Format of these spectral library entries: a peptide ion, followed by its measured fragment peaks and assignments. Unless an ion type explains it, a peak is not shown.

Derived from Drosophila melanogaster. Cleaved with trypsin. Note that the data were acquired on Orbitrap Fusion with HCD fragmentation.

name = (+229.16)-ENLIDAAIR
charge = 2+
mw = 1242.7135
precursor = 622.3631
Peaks
{430.278, 1.000}[y4]  {814.453, 0.728}[b5]  {175.119, 0.529}[y1]  {586.341, 0.387}[b3]  {230.171, 0.268}[whole tag]  {956.528, 0.264}[b7]
{473.257, 0.220}[b2]  {885.492, 0.210}[b6]  {359.213, 0.179}[b1]  {271.177, 0.147}[y2-NH3]  {699.425, 0.143}[b4]  {558.346, 0.138}[a3]
{331.218, 0.118}[a1]  {158.093, 0.078}[y1-NH3]  {545.306, 0.073}[y5]  {658.390, 0.070}[y6]  {771.474, 0.061}[y7]  {613.853, 0.057}[parent-NH3(2+)]
{229.119, 0.052}[internal ID]  {342.214, 0.044}[y3-NH3]  {359.240, 0.041}[y3]  {288.203, 0.040}[y2]  {445.262, 0.038}[a2]  {413.252, 0.037}[y4-NH3]
{613.360, 0.035}[parent-H2O(2+)]  {528.279, 0.033}[y5-NH3]  {868.494, 0.032}[y8-NH3]  {928.533, 0.032}[a7]  {258.109, 0.031}[internal DAA]  {157.134, 0.031}[internal AI-CO]
{671.430, 0.029}[a4]  {797.425, 0.028}[b5-NH3]  {371.193, 0.026}[internal IDAA]  {228.135, 0.025}[internal NL]  {185.129, 0.022}[internal AI]  {201.124, 0.022}[internal ID-CO]
{1069.616, 0.019}[b8]  {200.140, 0.017}[internal NL-CO]  {187.072, 0.017}[internal DA]  {857.495, 0.016}[a6]  {300.156, 0.015}[internal IDA]  {256.166, 0.014}[internal AAI]
{157.109, 0.014}[y1-H2O]
END
ID confidence: 99%

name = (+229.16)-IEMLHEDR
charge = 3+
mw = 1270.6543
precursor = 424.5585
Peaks
{472.298, 1.000}[b2]  {175.120, 0.328}[y1]  {603.340, 0.313}[b3]  {419.190, 0.307}[y3]  {343.255, 0.284}[b1]  {556.250, 0.268}[y4]
{278.628, 0.224}[y4(2+)]  {290.147, 0.217}[y2]  {230.171, 0.203}[whole tag]  {444.304, 0.160}[a2]  {315.260, 0.140}[a1]  {575.345, 0.118}[a3]
{267.110, 0.101}[internal HE]  {158.093, 0.064}[y1-NH3]  {716.425, 0.061}[b4]  {401.179, 0.055}[y3-H2O]  {669.335, 0.055}[y5]  {239.115, 0.049}[internal HE-CO]
{273.120, 0.048}[y2-NH3]  {251.151, 0.039}[internal LH]  {539.224, 0.036}[y4-NH3]  {688.430, 0.035}[a4]  {249.099, 0.030}[internal HE-H2O]  {364.127, 0.030}[internal HED-H2O]
{402.164, 0.030}[y3-NH3]  {382.137, 0.029}[internal HED]  {929.420, 0.020}[y7]  {800.377, 0.017}[y6]  {227.067, 0.016}[internal ED-H2O]  {223.156, 0.014}[internal LH-CO]
{380.194, 0.011}[internal LHE]  {245.077, 0.011}[internal ED]  {538.240, 0.010}[y4-H2O]
END
ID confidence: 99%

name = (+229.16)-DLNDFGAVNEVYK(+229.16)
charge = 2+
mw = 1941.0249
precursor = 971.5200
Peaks
{687.351, 1.000}[b4]  {230.170, 0.706}[whole tag]  {345.197, 0.624}[b1]  {539.339, 0.572}[y2]  {376.276, 0.486}[y1]  {962.478, 0.428}[b7]
{891.442, 0.322}[b6]  {881.494, 0.266}[y5]  {638.408, 0.263}[y3]  {572.324, 0.219}[b3]  {1061.547, 0.207}[b8]  {834.420, 0.194}[b5]
{458.281, 0.188}[b2]  {1304.633, 0.176}[b10]  {934.484, 0.156}[a7]  {1255.689, 0.144}[y9]  {430.286, 0.143}[a2]  {1108.620, 0.140}[y8]
{980.562, 0.126}[y6]  {1175.590, 0.126}[b9]  {767.451, 0.122}[y4]  {963.010, 0.097}[parent-NH3(2+)]  {343.161, 0.076}[internal LND]  {806.426, 0.075}[a5]
{1051.599, 0.065}[y7]  {1403.701, 0.065}[b11]  {544.329, 0.062}[a3]  {244.093, 0.047}[internal NE]  {1033.551, 0.045}[a8]  {749.440, 0.045}[y4-H2O]
{1276.639, 0.042}[a10]  {1370.716, 0.035}[y10]  {864.467, 0.034}[y5-NH3]  {670.323, 0.033}[b4-NH3]  {1484.760, 0.031}[y11]  {1287.609, 0.028}[b10-NH3]
{945.452, 0.025}[b7-NH3]  {669.341, 0.024}[b4-H2O]  {944.467, 0.021}[b7-H2O]  {1597.846, 0.020}[y12]  {1566.765, 0.020}[b12]  {214.119, 0.020}[internal VN]
{391.161, 0.019}[internal DFGA]
END
ID confidence: 99%

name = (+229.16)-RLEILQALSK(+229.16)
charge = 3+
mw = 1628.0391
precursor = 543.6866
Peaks
{463.309, 1.000}[y2]  {491.817, 0.789}[b6(2+)]  {647.431, 0.523}[y4]  {576.393, 0.514}[y3]  {314.703, 0.448}[b3(2+)]  {527.336, 0.384}[b7(2+)]
{376.276, 0.265}[y1]  {427.787, 0.243}[b5(2+)]  {724.458, 0.217}[b4-NH3]  {611.373, 0.207}[b3-NH3]  {538.014, 0.204}[parent-NH3(3+)]  {230.171, 0.183}[whole tag]
{854.569, 0.171}[b5]  {775.490, 0.157}[y5]  {628.400, 0.153}[b3]  {741.484, 0.133}[b4]  {371.245, 0.129}[b4(2+)]  {758.463, 0.118}[y5-NH3]
{583.878, 0.096}[b8(2+)]  {982.628, 0.095}[b6]  {837.542, 0.093}[b5-NH3]  {826.574, 0.084}[a5]  {1053.665, 0.081}[b7]  {1025.670, 0.075}[a7]
{379.243, 0.046}[y5-H2O(2+)]  {888.575, 0.043}[y6]  {482.330, 0.037}[b2-NH3]  {713.490, 0.037}[a4]  {193.640, 0.036}[b1(2+)]  {242.150, 0.035}[internal LQ]
{954.633, 0.032}[a6]  {627.394, 0.031}[b9(2+)]  {386.272, 0.030}[b1]  {518.822, 0.029}[b7-NH3(2+)]  {537.685, 0.028}[parent-H2O(3+)]  {965.602, 0.025}[b6-NH3]
{313.188, 0.024}[internal LQA]  {757.480, 0.021}[y5-H2O]  {200.103, 0.021}[internal QA]  {600.405, 0.020}[a3]  {1036.639, 0.020}[b7-NH3]
END
ID confidence: 99%

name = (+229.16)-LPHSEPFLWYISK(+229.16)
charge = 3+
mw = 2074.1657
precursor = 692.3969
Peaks
{463.307, 1.000}[y2]  {739.455, 0.807}[y4]  {576.392, 0.804}[y3]  {519.284, 0.560}[b7(2+)]  {793.440, 0.557}[b5]  {445.750, 0.529}[b6(2+)]
{397.224, 0.510}[b5(2+)]  {230.170, 0.445}[whole tag]  {925.534, 0.422}[y5]  {376.275, 0.392}[y1]  {343.254, 0.336}[b1]  {577.366, 0.299}[b3]
{217.133, 0.298}[internal PF-CO]  {388.218, 0.268}[b5-H2O(2+)]  {245.128, 0.256}[internal PF]  {159.092, 0.223}[immonium W]  {575.826, 0.217}[b8(2+)]  {436.745, 0.201}[b6-H2O(2+)]
{332.702, 0.163}[b4(2+)]  {289.186, 0.161}[b3(2+)]  {323.697, 0.160}[b4-H2O(2+)]  {765.445, 0.135}[a5]  {664.398, 0.128}[b4]  {1037.561, 0.125}[b7]
{120.081, 0.122}[immonium F]  {1150.646, 0.118}[b8]  {358.212, 0.114}[internal PFL]  {440.307, 0.096}[b2]  {686.397, 0.091}[parent-H2O(3+)]  {322.155, 0.087}[internal WY-CO]
{1038.619, 0.083}[y6]  {451.193, 0.082}[internal PHSE]  {315.259, 0.080}[a1]  {235.119, 0.080}[internal PH]  {136.076, 0.077}[immonium Y]  {314.134, 0.074}[internal SEP]
{775.429, 0.074}[b5-H2O]  {549.371, 0.066}[a3]  {1122.650, 0.057}[a8]  {510.278, 0.053}[b7-H2O(2+)]  {1009.567, 0.050}[a7]  {300.170, 0.047}[internal LW]
{350.150, 0.041}[internal WY]  {750.397, 0.040}[b10(2+)]  {636.403, 0.037}[a4]
END
ID confidence: 99%

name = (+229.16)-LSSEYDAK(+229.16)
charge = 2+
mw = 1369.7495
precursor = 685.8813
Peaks
{230.170, 1.000}[whole tag]  {447.313, 0.710}[y2]  {924.452, 0.537}[b6]  {1028.510, 0.285}[y7]  {343.254, 0.250}[b1]  {376.276, 0.249}[y1]
{646.361, 0.226}[b4]  {315.259, 0.202}[a1]  {725.403, 0.161}[y4]  {430.286, 0.139}[b2]  {562.340, 0.129}[y3]  {941.478, 0.107}[y6]
{809.425, 0.095}[b5]  {995.489, 0.090}[b7]  {618.366, 0.086}[a4]  {517.318, 0.077}[b3]  {676.877, 0.067}[parent-H2O(2+)]  {854.446, 0.056}[y5]
{781.430, 0.043}[a5]  {402.291, 0.037}[a2]
END
ID confidence: 99%